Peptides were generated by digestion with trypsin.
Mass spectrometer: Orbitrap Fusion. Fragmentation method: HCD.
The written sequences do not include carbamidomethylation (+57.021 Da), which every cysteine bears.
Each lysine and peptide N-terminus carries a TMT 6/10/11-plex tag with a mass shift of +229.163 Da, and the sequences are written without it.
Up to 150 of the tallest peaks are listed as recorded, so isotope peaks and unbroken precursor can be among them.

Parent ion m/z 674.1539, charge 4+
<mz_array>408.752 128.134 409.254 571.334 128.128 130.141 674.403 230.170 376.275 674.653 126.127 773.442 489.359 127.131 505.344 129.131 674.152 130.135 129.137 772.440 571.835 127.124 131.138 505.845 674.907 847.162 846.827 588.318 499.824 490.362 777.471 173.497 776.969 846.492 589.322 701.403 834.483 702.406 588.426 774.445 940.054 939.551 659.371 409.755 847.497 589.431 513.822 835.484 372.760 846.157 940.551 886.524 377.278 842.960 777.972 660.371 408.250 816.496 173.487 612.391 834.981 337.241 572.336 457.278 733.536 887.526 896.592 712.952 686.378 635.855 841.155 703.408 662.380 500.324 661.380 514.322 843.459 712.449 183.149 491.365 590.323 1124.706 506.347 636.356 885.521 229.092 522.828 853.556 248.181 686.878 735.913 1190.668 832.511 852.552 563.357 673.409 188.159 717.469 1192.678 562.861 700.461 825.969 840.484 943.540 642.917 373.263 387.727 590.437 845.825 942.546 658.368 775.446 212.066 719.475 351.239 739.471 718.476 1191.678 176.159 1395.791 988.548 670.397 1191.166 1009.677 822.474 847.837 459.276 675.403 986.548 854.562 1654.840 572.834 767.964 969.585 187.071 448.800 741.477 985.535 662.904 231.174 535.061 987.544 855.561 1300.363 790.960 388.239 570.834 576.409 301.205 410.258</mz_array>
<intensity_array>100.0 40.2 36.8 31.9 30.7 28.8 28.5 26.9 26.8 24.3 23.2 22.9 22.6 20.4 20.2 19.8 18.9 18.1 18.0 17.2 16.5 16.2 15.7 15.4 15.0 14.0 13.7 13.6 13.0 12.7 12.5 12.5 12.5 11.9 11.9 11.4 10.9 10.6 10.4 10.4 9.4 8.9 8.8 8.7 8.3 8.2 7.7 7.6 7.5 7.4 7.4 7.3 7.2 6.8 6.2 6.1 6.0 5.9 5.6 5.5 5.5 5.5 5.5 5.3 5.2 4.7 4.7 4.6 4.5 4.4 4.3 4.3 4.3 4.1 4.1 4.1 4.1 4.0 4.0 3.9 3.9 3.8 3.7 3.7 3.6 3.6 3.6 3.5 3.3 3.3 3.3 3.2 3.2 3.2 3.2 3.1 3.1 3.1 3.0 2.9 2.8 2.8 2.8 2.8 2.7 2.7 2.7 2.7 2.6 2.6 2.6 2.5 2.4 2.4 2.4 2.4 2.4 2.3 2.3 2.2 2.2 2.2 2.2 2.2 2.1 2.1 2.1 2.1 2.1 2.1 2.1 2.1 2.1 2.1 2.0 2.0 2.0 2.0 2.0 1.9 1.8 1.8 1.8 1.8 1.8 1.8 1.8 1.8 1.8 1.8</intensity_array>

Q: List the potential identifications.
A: NKDPLN[+0.9840]ETVVDLYKK
Certainty: 0.99

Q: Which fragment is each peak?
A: reporter ion (126.13) | reporter ion (127.12) | reporter ion (127.13) | reporter ion (128.13) | reporter ion (128.13) | reporter ion (129.13) | reporter ion (129.14) | reporter ion (130.14) | reporter ion (130.14) | reporter ion (131.14) | whole tag (230.17) | whole tag M+1 (231.17) | b2^2 (351.24) | y1 (376.28) | y1 M+1 (377.28) | b3^2 (408.75) | b3^2 M+1 (409.25) | b3^2 M+2 (409.76) | b3^2 M+3 (410.26) | y3^2 (448.80) | b4^2 (457.28) | y4^2 (505.34) | y4^2 M+1 (505.85) | y4^2 M+2 (506.35) | b5^2 (513.82) | b5^2 M+1 (514.32) | y5^2 (562.86) | y5^2 M+1 (563.36) | b6^2 (571.33) | b6^2 M+1 (571.84) | b6^2 M+2 (572.34) | b6^2 M+3 (572.83) | y6^2 (612.39) | b7^2 (635.86) | b7^2 M+1 (636.36) | precursor^4 (674.15) | precursor^4 M+1 (674.40) | precursor^4 M+2 (674.65) | precursor^4 M+3 (674.91) | b8^2 (686.38) | b8^2 M+1 (686.88) | y8^2 (712.45) | y8^2 M+1 (712.95) | y2 (733.54) | b9^2 (735.91) | y9-H2O^2 (767.96) | b14^3 (773.44) | y9^2 (776.97) | y9^2 M+1 (777.47) | y9^2 M+2 (777.97) | b3 (816.50) | y10-NH3^2 (825.97) | y10^2 (834.48) | y10^2 M+1 (834.98) | y10^2 M+2 (835.48) | b11^2 (842.96) | b11^2 M+1 (843.46) | y3 (896.59) | y12^2 (939.55) | y12^2 M+1 (940.05) | y12^2 M+2 (940.55) | y13-NH3^2 (988.55) | y4 (1009.68) | y5 (1124.71)

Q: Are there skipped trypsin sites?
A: Missed sites: 2, after K2 and K14.

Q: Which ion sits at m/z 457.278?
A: The identity of the m/z 457.278 peak is b4^2: the first 4 residues (NKDP), charge 2+.